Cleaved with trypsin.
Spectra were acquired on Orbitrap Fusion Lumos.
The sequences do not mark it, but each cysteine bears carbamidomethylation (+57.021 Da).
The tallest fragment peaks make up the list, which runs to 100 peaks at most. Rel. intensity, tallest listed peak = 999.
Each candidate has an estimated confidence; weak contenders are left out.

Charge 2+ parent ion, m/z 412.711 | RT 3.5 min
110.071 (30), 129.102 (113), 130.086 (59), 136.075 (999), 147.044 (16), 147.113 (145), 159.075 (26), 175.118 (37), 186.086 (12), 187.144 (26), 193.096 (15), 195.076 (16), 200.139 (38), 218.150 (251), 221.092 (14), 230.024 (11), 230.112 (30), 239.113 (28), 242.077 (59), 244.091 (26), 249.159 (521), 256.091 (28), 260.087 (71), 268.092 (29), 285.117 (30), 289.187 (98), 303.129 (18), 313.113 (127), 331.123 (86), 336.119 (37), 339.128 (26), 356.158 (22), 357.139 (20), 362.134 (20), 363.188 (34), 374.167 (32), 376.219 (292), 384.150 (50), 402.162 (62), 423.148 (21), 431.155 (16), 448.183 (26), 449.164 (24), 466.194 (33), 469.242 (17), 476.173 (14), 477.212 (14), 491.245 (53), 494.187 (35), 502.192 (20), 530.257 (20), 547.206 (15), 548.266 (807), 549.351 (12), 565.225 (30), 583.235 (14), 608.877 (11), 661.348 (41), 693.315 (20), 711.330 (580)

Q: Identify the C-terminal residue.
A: Lysine, K.

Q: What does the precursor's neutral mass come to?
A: The calculation (m/z − 1.00728) × 2 returns 823.407 Da.

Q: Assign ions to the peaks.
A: 129.102: y1-H2O, 130.086: y1-NH3, 136.075: imm(Y), 147.113: y1, 159.075: internal-SA, 193.096: internal-YG-CO, 200.139: y2-H2O, 218.150: y2, 221.092: internal-YG, 230.112: internal-SAA, 242.077: internal-GDS-H2O, 249.159: a2, 260.087: internal-GDS, 289.187: y3, 331.123: internal-GDSA, 336.119: internal-YGD, 376.219: y4, 423.148: internal-YGDS, 491.245: y5, 530.257: y6-H2O, 548.266: y6, 693.315: y7-H2O, 711.330: y7

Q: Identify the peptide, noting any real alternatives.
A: LYGDSAAK
Confidence: 99%

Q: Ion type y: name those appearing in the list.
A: y1, y2, y3, y4, y5, y6 and y7.

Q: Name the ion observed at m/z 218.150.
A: The peak at m/z 218.150 is the ion y2, which here means the last 2 residues (AK), charge 1+.

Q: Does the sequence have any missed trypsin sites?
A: Zero.

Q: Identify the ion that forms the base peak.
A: The ion imm(Y) accounts for m/z 136.075: the immonium ion of tyrosine.